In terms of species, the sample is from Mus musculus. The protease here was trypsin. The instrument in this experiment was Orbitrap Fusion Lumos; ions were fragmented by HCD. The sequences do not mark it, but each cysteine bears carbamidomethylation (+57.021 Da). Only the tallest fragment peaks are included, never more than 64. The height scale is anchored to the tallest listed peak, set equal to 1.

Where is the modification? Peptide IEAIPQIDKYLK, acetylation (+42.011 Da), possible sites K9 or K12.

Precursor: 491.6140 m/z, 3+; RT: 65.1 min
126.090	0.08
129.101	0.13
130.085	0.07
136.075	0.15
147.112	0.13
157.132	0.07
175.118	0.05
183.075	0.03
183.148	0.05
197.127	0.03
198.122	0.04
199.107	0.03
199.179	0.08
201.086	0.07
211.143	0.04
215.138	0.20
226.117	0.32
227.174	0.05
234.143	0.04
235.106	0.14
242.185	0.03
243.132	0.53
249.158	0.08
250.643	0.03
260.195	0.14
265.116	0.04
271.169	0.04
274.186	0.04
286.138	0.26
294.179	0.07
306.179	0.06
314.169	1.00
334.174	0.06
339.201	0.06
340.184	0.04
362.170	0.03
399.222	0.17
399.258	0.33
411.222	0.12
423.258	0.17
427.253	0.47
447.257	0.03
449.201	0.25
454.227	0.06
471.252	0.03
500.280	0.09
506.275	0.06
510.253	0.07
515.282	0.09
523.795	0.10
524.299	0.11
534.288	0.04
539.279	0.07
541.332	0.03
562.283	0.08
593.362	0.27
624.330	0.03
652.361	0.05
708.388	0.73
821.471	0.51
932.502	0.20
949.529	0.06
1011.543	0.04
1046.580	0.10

ion(s): y1 at 147.112, y2 at 260.195 and y3 at 423.258 | fits: K9 | does not fit: K12. The peptide is IEAIPQIDK[+42.0106]YLK, with the modification on K9.

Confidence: 90%
Annotated peaks: 126.090 [K(ac)-NH3 immonium], 129.101 [y1-H2O], 130.085 [y1-NH3], 136.075 [Y immonium], 147.112 [y1], 183.075 [EA-H2O internal], 183.148 [IP-CO internal], 198.122 [PQ-CO internal], 201.086 [EA internal], 211.143 [IP internal], 215.138 [a2], 226.117 [PQ internal], 242.185 [y2-H2O], 243.132 [b2], 260.195 [y2], 286.138 [DK[+42.0106] internal], 306.179 [K[+42.0106]Y-CO internal], 314.169 [b3], 334.174 [K[+42.0106]Y internal], 339.201 [IPQ internal], 399.222 [IDK[+42.0106] internal], 399.258 [a4], 411.222 [EAIP internal], 423.258 [y3], 427.253 [b4], 447.257 [K[+42.0106]YL internal], 449.201 [DK[+42.0106]Y internal], 454.227 [PQID internal], 515.282 [y8-NH3++], 523.795 [y8++], 524.299 [b5], 562.283 [IDK[+42.0106]Y internal], 593.362 [y4], 624.330 [PQIDK[+42.0106] internal], 652.361 [b6], 708.388 [y5], 821.471 [y6], 932.502 [y7-NH3], 949.529 [y7], 1046.580 [y8]